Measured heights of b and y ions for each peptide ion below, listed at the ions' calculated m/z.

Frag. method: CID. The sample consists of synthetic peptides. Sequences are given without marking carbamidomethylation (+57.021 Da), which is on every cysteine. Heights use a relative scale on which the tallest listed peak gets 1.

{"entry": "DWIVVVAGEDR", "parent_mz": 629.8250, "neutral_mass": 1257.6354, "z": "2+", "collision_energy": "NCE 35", "peaks": {"274.127": [0.05, "y5(2+)"], "290.146": [0.06, "y2"], "302.114": [0.19, "b2"], "323.661": [0.01, "y6(2+)"], "373.196": [0.01, "y7(2+)"], "415.198": [0.23, "b3"], "419.188": [0.15, "y3"], "476.210": [1.00, "y4"], "479.272": [0.03, "y9(2+)"], "514.266": [0.28, "b4"], "547.247": [0.39, "y5"], "572.311": [0.03, "y10(2+)"], "613.334": [0.37, "b5"], "646.315": [0.34, "y6"], "712.403": [0.30, "b6"], "745.384": [0.42, "y7"], "783.440": [0.76, "b7"], "840.461": [0.11, "b8"], "844.452": [0.35, "y8"], "957.536": [0.15, "y9"], "969.504": [0.06, "b9"], "1084.531": [0.02, "b10"], "1143.616": [0.01, "y10"]}}

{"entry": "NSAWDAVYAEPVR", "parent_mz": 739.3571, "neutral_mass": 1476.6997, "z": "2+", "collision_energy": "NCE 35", "peaks": {"202.082": [0.01, "b2"], "273.119": [0.12, "b3"], "274.187": [0.02, "y2"], "367.695": [0.01, "y6(2+)"], "371.240": [0.91, "y3"], "417.229": [0.01, "y7(2+)"], "459.199": [0.13, "b4"], "500.283": [1.00, "y4"], "510.261": [0.01, "y9(2+)"], "571.320": [0.65, "y5"], "574.226": [0.13, "b5"], "603.301": [0.05, "y10(2+)"], "638.820": [0.08, "y11(2+)"], "645.263": [0.18, "b6"], "682.336": [0.03, "y12(2+)"], "734.383": [0.15, "y6"], "744.331": [0.10, "b7"], "833.452": [0.50, "y7"], "904.489": [0.38, "y8"], "907.394": [0.28, "b8"], "978.432": [0.48, "b9"], "1019.516": [0.68, "y9"], "1107.474": [0.46, "b10"], "1204.527": [0.02, "b11"], "1205.595": [0.56, "y10"], "1276.632": [0.11, "y11"], "1303.595": [0.07, "b12"], "1363.664": [0.01, "y12"]}}

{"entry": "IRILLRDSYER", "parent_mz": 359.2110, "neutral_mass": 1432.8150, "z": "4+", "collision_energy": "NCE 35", "peaks": {"135.600": [0.01, "b2(2+)"], "152.584": [0.01, "y2(2+)"], "175.119": [0.06, "y1"], "192.142": [0.01, "b3(2+)"], "234.116": [0.01, "y3(2+)"], "248.684": [0.05, "b4(2+)"], "255.853": [0.01, "b6(3+)"], "270.192": [0.06, "b2"], "277.632": [0.01, "y4(2+)"], "294.196": [0.01, "b7(3+)"], "304.162": [0.23, "y2"], "305.226": [0.05, "b5(2+)"], "323.206": [0.08, "b8(3+)"], "335.146": [0.01, "y5(2+)"], "351.189": [0.05, "y8(3+)"], "377.561": [0.01, "b9(3+)"], "383.277": [0.16, "b3"], "388.884": [0.04, "y9(3+)"], "413.196": [0.09, "y6(2+)"], "420.575": [0.01, "b10(3+)"], "440.918": [0.27, "y10(3+)"], "467.225": [0.03, "y3"], "469.738": [1.00, "y7(2+)"], "484.306": [0.26, "b8(2+)"], "496.361": [0.04, "b4"], "526.280": [0.05, "y8(2+)"], "554.257": [0.01, "y4"], "565.838": [0.04, "b9(2+)"], "582.822": [0.01, "y9(2+)"], "609.445": [0.01, "b5"], "630.359": [0.01, "b10(2+)"], "669.284": [0.01, "y5"], "765.546": [0.01, "b6"]}}

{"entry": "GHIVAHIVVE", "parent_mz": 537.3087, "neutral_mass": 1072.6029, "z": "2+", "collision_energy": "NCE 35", "peaks": {"195.088": [0.05, "b2"], "247.129": [0.16, "y2"], "308.172": [0.06, "b3"], "334.192": [0.01, "y6(2+)"], "346.197": [0.02, "y3"], "364.714": [0.13, "b7(2+)"], "407.240": [0.05, "b4"], "414.248": [0.41, "b8(2+)"], "440.269": [0.02, "y8(2+)"], "459.281": [0.02, "y4"], "463.782": [1.00, "b9(2+)"], "478.277": [0.03, "b5"], "508.798": [0.02, "y9(2+)"], "596.340": [0.01, "y5"], "615.336": [0.04, "b6"], "667.377": [0.05, "y6"], "728.420": [0.06, "b7"], "766.446": [0.06, "y7"], "827.489": [0.25, "b8"], "879.530": [0.06, "y8"], "926.557": [0.11, "b9"]}}

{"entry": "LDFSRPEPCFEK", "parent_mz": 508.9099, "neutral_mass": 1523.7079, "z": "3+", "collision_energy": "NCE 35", "peaks": {"147.113": [0.01, "y1"], "212.116": [0.01, "y3(2+)"], "229.118": [0.31, "b2"], "276.155": [0.01, "y2"], "292.131": [0.01, "y4(2+)"], "310.164": [0.02, "b5(2+)"], "340.657": [0.05, "y5(2+)"], "358.690": [0.01, "b6(2+)"], "376.187": [0.02, "b3"], "405.179": [0.01, "y6(2+)"], "423.211": [0.05, "b7(2+)"], "423.224": [0.05, "y3"], "453.705": [0.06, "y7(2+)"], "463.219": [0.01, "b4"], "471.738": [0.01, "b8(2+)"], "531.755": [0.07, "y8(2+)"], "575.271": [0.37, "y9(2+)"], "583.254": [0.01, "y4"], "619.320": [0.02, "b5"], "625.287": [0.01, "b10(2+)"], "680.307": [0.08, "y5"], "689.808": [0.01, "b11(2+)"], "706.319": [1.00, "y11(2+)"], "716.373": [0.01, "b6"], "809.350": [0.01, "y6"], "845.415": [0.01, "b7"], "906.403": [0.02, "y7"], "1102.499": [0.01, "b9"]}}

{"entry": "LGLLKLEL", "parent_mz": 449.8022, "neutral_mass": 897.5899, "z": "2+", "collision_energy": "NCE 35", "peaks": {"132.102": [0.10, "y1"], "171.113": [0.20, "b2"], "261.145": [0.04, "y2"], "263.192": [0.01, "b5(2+)"], "284.197": [0.36, "b3"], "308.207": [0.01, "y5(2+)"], "319.734": [0.01, "b6(2+)"], "364.749": [0.55, "y6(2+)"], "374.229": [0.07, "y3"], "384.255": [0.27, "b7(2+)"], "393.260": [0.02, "y7(2+)"], "397.281": [0.20, "b4"], "502.324": [0.58, "y4"], "525.376": [0.07, "b5"], "615.408": [1.00, "y5"], "638.460": [0.16, "b6"], "728.492": [0.66, "y6"], "767.503": [0.99, "b7"], "785.513": [0.62, "y7"]}}

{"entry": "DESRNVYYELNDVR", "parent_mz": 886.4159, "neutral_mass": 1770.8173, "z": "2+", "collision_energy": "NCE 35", "peaks": {"274.187": [0.29, "y2"], "332.109": [0.01, "b3"], "389.214": [0.01, "y3"], "488.210": [0.03, "b4"], "503.257": [0.02, "y4"], "514.228": [0.01, "b8(2+)"], "536.259": [0.01, "y8(2+)"], "578.749": [0.01, "b9(2+)"], "602.253": [0.02, "b5"], "616.341": [0.12, "y5"], "635.291": [0.01, "b10(2+)"], "701.321": [0.03, "b6"], "720.865": [0.01, "y11(2+)"], "745.384": [0.03, "y6"], "749.826": [0.01, "b12(2+)"], "764.381": [0.91, "y12(2+)"], "828.902": [0.79, "y13(2+)"], "864.385": [0.07, "b7"], "908.447": [0.05, "y7"], "1027.448": [0.05, "b8"], "1071.510": [0.12, "y8"], "1156.491": [0.11, "b9"], "1170.579": [0.05, "y9"], "1269.575": [0.03, "b10"], "1284.622": [0.10, "y10"], "1383.618": [0.09, "b11"], "1440.723": [0.01, "y11"], "1498.645": [1.00, "b12"], "1597.713": [0.05, "b13"], "1656.798": [0.01, "y13"]}}

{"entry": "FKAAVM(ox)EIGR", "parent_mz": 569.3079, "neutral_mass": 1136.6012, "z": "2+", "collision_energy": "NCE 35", "peaks": {"175.119": [0.01, "y1"], "232.140": [0.04, "y2"], "259.160": [0.02, "b5(2+)"], "276.171": [0.25, "b2"], "311.155": [0.01, "y5(2+)"], "332.678": [0.01, "b6(2+)"], "345.224": [0.06, "y3"], "347.208": [0.09, "b3"], "360.689": [0.01, "y6(2+)"], "396.208": [0.01, "y7(2+)"], "397.199": [0.01, "b7(2+)"], "418.245": [0.06, "b4"], "431.726": [0.01, "y8(2+)"], "474.267": [0.04, "y4"], "482.252": [0.01, "b9(2+)"], "495.774": [0.16, "y9(2+)"], "517.313": [0.12, "b5"], "621.302": [0.18, "y5"], "664.349": [0.02, "b6"], "720.371": [0.20, "y6"], "791.408": [0.32, "y7"], "793.391": [0.04, "b7"], "862.445": [1.00, "y8"], "906.475": [0.04, "b8"], "963.497": [0.02, "b9"], "990.540": [0.01, "y9"]}}

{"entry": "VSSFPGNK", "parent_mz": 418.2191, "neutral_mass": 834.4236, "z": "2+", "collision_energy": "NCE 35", "peaks": {"147.113": [0.02, "y1"], "187.108": [0.28, "b2"], "208.119": [0.02, "y4(2+)"], "261.156": [0.13, "y2"], "274.140": [0.01, "b3"], "281.653": [0.01, "y5(2+)"], "318.177": [0.03, "y3"], "325.169": [0.03, "y6(2+)"], "368.685": [0.04, "y7(2+)"], "415.230": [0.01, "y4"], "421.208": [0.01, "b4"], "518.261": [0.02, "b5"], "562.298": [0.20, "y5"], "575.282": [0.17, "b6"], "649.330": [1.00, "y6"], "689.325": [0.03, "b7"], "736.362": [0.31, "y7"]}}

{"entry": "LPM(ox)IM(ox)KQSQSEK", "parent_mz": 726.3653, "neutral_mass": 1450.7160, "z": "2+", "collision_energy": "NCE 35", "peaks": {"211.144": [0.01, "b2"], "276.155": [0.06, "y2"], "358.180": [0.09, "b3"], "363.187": [0.19, "y3"], "471.264": [0.08, "b4"], "481.246": [0.13, "b8(2+)"], "491.237": [0.07, "y8(2+)"], "491.246": [0.07, "y4"], "545.275": [0.05, "b9(2+)"], "547.779": [0.07, "y9(2+)"], "578.278": [0.25, "y5"], "618.299": [0.26, "b5"], "621.297": [0.76, "y10(2+)"], "653.312": [0.40, "b11(2+)"], "669.823": [1.00, "y11(2+)"], "706.337": [0.25, "y6"], "746.394": [0.16, "b6"], "834.432": [0.24, "y7"], "874.453": [0.11, "b7"], "961.485": [0.08, "b8"], "981.467": [0.26, "y8"], "1089.543": [0.09, "b9"], "1094.551": [0.21, "y9"], "1176.575": [0.14, "b10"], "1241.586": [0.15, "y10"], "1305.618": [0.12, "b11"]}}

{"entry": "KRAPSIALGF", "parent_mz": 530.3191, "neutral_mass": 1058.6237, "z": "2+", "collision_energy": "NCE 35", "peaks": {"166.086": [0.08, "y1"], "223.108": [0.15, "y2"], "285.203": [0.03, "b2"], "327.208": [0.05, "b6(2+)"], "336.192": [0.11, "y3"], "356.240": [0.08, "b3"], "362.727": [0.18, "b7(2+)"], "407.229": [0.18, "y4"], "419.269": [1.00, "b8(2+)"], "447.780": [0.41, "b9(2+)"], "453.293": [0.01, "b4"], "466.272": [0.01, "y9(2+)"], "520.313": [0.01, "y5"], "540.325": [0.02, "b5"], "607.345": [0.01, "y6"], "653.409": [0.23, "b6"], "704.398": [0.03, "y7"], "724.446": [0.50, "b7"], "775.435": [0.03, "y8"], "837.531": [0.16, "b8"], "894.552": [0.05, "b9"], "931.536": [0.03, "y9"]}}